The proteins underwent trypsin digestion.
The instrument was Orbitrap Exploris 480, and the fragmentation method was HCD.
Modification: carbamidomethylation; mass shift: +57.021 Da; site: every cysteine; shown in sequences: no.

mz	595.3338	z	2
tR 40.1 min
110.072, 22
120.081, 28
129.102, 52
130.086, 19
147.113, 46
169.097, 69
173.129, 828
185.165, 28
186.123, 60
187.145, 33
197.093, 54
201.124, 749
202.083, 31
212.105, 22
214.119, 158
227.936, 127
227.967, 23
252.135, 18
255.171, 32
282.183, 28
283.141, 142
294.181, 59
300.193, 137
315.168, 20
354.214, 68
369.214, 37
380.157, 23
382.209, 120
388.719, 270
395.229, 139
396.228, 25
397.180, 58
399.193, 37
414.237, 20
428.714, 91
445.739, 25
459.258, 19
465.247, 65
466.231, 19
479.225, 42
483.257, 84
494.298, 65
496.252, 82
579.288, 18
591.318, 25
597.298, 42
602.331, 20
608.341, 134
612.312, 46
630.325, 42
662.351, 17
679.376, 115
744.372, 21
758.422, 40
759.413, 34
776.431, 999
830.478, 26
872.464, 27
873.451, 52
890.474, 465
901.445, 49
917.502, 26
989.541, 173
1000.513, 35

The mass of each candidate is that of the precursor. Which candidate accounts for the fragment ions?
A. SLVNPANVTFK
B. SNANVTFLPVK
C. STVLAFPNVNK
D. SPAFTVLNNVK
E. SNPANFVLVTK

Answer: A

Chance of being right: 0.99
Peaks accounted for: [(147.113, "y(1)"), (294.181, "y(2)"), (395.229, "y(3)"), (494.298, "y(4)"), (608.341, "y(5)"), (679.376, "y(6)"), (776.431, "y(7)"), (388.719, "y(7)²⁺"), (890.474, "y(8)"), (445.739, "y(8)²⁺"), (989.541, "y(9)"), (201.124, "b(2)"), (300.193, "b(3)"), (414.237, "b(4)"), (129.102, "y(1)-H2O"), (130.086, "y(1)-NH3"), (591.318, "y(5)-NH3"), (662.351, "y(6)-NH3"), (758.422, "y(7)-H2O"), (872.464, "y(8)-H2O"), (873.451, "y(8)-NH3"), (282.183, "b(3)-H2O"), (396.228, "b(4)-H2O"), (173.129, "a(2)"), (169.097, "internal PA"), (186.123, "internal VN-CO"), (212.105, "internal NP"), (214.119, "internal VN"), (283.141, "internal NPA"), (315.168, "internal NVT"), (382.209, "internal VNPA"), (397.180, "internal NPAN"), (483.257, "internal PANVT"), (630.325, "internal PANVTF"), (120.081, "immonium F")]